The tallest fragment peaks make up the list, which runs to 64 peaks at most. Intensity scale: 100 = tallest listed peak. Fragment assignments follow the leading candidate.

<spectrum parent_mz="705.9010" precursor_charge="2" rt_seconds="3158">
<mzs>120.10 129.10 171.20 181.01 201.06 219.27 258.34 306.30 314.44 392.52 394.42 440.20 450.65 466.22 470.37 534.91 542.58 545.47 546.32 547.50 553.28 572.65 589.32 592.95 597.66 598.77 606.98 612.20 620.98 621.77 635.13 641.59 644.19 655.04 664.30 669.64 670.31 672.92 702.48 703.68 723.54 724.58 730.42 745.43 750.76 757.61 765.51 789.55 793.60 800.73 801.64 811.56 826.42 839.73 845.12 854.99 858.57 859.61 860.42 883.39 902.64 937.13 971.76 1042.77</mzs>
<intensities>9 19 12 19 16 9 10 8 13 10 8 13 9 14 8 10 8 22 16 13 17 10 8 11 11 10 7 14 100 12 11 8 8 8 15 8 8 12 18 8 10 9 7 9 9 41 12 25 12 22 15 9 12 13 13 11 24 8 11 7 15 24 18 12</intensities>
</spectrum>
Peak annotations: 545.47 y4+, 757.61 y6+, 858.57 y7+, 971.76 y8+, 1042.77 y9+, 572.65 y10++, 620.98 y11++, 171.20 b2+, 440.20 b5+, 553.28 b6+, 129.10 y1-H2O+, 859.61 y7+ isotope
Top hit: GLPTALTPDLREK, 99%
Modified residues: none
Monoisotopic mass: 1409.7878 Da
Backbone bonds with an ion: 7 of 12
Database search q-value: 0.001
Source protein: Glutamate--tRNA ligase 1 (gltX1, A9W910)
Position in protein: 338-350
Protein's organism: Methylorubrum extorquens
Order taken from the database: G1-L2, P8-D9, L10-K13

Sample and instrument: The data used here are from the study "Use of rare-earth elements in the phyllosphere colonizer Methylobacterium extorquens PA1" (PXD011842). Source organism: Methylorubrum extorquens PA1. Sample conditions: strain: PA1; material: bacterial cells. Digestion: trypsin. The fragmentation method was HCD, and the measurements were made on Orbitrap Fusion. Fragment masses are of low resolution, good to about 0.5 m/z.